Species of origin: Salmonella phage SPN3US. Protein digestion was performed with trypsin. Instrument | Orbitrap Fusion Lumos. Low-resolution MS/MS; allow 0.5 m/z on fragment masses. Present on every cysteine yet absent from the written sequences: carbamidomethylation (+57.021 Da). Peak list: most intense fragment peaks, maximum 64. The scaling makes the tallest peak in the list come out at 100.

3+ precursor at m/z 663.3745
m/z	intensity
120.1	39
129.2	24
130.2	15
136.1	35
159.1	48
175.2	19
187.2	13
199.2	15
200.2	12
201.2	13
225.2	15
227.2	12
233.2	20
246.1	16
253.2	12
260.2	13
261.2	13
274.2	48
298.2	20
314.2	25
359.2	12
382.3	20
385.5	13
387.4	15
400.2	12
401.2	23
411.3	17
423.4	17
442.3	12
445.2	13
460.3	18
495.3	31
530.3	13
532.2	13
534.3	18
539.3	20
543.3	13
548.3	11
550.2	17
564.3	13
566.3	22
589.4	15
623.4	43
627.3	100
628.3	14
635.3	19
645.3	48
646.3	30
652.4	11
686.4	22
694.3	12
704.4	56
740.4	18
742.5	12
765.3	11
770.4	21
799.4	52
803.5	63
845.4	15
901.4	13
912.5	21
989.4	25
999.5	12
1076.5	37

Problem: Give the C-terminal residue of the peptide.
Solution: Lysine, i.e. K.

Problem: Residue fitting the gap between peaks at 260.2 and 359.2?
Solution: The distance between the peaks is 99.0, which fits the residue mass of valine (V), 99.1.

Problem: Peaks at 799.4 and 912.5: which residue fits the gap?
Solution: The separation is 113.1, consistent with leucine or isoleucine (L/I) at residue mass 113.1.

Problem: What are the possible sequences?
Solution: FIKPAELLSWVDETVLK
How sure: 99%

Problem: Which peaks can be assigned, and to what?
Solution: 803.5: y7 | 704.4: y6 | 799.4: b7 | 159.1: imm W | 120.1: imm F | 1076.5: y9 | 495.3: y8^2+ | 989.4: y8 | 686.4: b6 | 912.5: b8 | 233.2: a2 | 460.3: y4 | 589.4: y5 | 260.2: y2 | 999.5: b9 | 359.2: y3 | 400.2: b7^2+ | 442.3: y4-H2O